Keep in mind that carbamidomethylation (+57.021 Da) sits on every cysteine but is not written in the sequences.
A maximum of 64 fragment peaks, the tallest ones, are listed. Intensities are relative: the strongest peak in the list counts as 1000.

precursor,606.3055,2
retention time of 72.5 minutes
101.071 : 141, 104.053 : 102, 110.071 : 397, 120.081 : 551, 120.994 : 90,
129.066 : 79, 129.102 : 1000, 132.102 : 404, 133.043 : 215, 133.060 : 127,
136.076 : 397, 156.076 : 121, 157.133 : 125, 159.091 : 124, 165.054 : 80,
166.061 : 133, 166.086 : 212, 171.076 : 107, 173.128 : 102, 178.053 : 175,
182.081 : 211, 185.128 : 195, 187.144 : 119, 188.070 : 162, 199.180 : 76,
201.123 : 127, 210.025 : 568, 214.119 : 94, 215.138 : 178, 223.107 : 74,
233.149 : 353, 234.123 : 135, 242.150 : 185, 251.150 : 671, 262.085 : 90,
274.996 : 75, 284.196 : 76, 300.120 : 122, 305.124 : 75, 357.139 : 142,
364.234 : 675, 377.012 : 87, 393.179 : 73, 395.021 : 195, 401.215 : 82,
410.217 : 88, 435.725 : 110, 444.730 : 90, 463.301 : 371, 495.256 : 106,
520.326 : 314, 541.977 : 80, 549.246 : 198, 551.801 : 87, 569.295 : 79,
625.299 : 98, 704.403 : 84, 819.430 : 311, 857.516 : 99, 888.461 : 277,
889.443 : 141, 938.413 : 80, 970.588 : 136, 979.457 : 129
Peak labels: y1 +L 132.102, y2 +T 233.149, y3 +C 393.179, b2 +IH 251.150, b3 +L 364.234, b4 +V 463.301, b5 +G 520.326, b7 +PS 704.403, b8 +D 819.430, b8^2 410.217, b9 +C 979.457, y2-18 215.138, b8-18^2 401.215, int(PSD) 300.120, int(GPSD) 357.139, imm. H 110.071, imm. C(cam) 133.043
Best match: IHLVGPSDCTL (high, 99%)
Modified residues: only the fixed ones | Chemical formula: C52H86N14O17S | Theoretical neutral mass: 1210.6016 Da | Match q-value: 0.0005 | Residues the ladder does not order: I1-H2, P6-S7

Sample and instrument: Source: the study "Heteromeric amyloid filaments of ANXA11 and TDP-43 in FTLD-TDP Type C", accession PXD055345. Taxonomy: Homo sapiens. Peptides were produced with chymotrypsin as the protease. Note that the data were acquired on Q Exactive Plus with HCD fragmentation.